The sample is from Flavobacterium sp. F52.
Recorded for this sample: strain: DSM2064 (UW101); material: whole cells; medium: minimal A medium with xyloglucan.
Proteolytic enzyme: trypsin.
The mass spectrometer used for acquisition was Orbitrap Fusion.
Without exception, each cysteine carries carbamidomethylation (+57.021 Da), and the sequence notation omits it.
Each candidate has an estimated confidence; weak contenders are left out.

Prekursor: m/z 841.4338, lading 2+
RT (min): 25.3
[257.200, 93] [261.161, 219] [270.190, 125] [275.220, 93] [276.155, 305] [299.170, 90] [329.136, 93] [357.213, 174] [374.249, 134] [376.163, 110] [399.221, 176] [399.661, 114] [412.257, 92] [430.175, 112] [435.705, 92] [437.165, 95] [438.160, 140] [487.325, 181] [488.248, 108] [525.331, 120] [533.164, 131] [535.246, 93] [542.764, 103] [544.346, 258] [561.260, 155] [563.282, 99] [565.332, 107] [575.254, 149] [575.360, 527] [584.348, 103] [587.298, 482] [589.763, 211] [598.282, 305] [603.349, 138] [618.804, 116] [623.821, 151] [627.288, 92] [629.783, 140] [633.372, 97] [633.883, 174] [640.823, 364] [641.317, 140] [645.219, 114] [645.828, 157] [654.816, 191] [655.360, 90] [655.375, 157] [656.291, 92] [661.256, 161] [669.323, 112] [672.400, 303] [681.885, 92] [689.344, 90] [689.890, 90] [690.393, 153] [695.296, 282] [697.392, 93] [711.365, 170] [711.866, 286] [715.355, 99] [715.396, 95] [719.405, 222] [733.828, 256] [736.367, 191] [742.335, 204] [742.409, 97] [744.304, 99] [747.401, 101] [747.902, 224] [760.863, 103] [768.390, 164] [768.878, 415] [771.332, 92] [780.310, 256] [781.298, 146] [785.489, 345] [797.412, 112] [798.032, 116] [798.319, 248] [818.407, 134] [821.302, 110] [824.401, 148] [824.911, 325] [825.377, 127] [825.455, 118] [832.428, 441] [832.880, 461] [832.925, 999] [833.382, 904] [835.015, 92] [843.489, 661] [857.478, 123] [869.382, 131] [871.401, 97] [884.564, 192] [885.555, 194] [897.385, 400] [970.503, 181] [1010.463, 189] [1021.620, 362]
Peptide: GMDNDKHVLQGLINK - 99%
Molecular formula: C71H120N22O23S
Monoisotopic mass: 1680.8617 Da
Bond coverage: 12 of 14
Precursor neutral mass: 1680.853 Da
Annotated peaks:
ion	m/z
precursor-NH3++	832.925
y10++	575.360
precursor-H2O++	832.428
b8+	897.385
y9+	1021.620
y7+	785.489
b11++	598.282
y6+	672.400
b13++ M+1	711.866
y5+	544.346
b7-H2O+	780.310
b7+	798.319
b11-NH3++	589.763
y8+	884.564
b12++	654.816
b9+	1010.463
y4+	487.325
y3-NH3+	357.213
b13++	711.365
b14++	768.390
b6+	661.256
b12-H2O++	645.828
y6-NH3+	655.375
b10-NH3++	561.260
b7-NH3+	781.298
b5+	533.164
b7++	399.661
y13++	747.401
int LQGL	412.257
int LQG	299.170
y12++	689.890